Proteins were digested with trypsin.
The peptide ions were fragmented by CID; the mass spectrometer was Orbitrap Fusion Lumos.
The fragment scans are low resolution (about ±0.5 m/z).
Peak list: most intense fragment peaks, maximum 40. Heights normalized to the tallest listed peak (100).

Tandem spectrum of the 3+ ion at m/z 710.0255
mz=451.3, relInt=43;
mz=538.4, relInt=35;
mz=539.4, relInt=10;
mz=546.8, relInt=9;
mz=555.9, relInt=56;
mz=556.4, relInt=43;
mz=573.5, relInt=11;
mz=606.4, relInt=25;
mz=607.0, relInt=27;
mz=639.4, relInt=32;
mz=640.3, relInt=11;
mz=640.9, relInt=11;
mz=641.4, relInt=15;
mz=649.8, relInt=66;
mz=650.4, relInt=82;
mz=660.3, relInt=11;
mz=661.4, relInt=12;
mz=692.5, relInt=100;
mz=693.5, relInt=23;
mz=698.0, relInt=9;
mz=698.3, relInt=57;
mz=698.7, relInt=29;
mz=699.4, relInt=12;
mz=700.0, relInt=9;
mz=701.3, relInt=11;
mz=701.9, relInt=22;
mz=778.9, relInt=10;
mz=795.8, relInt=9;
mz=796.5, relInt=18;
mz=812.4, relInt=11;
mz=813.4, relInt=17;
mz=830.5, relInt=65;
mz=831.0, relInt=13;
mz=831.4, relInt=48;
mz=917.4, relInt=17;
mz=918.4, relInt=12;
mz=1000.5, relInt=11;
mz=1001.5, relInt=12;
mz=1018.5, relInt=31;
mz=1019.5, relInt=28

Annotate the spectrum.
y1 = 451.3, y2 = 538.4, y2 13C = 539.4, y8++ = 555.9, y9++ = 606.4, y3 = 639.4, y3 13C = 640.3, y10++ = 649.8, b6 = 660.3, y13++ = 778.9, b16++ = 795.8, b8-H2O = 812.4, b8-NH3 = 813.4, b8 or b17-H2O++ = 830.5, b9 = 917.4, b9 13C = 918.4, y17++ = 1000.5, b10 = 1018.5

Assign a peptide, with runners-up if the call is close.
QNQTTSAVSTPASSETSK[TMTpro] (very high, 99%)

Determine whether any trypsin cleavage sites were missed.
None present.

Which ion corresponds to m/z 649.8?
That peak, m/z 649.8, is y10++: the last 10 residues (STPASSETSK), charge 2+.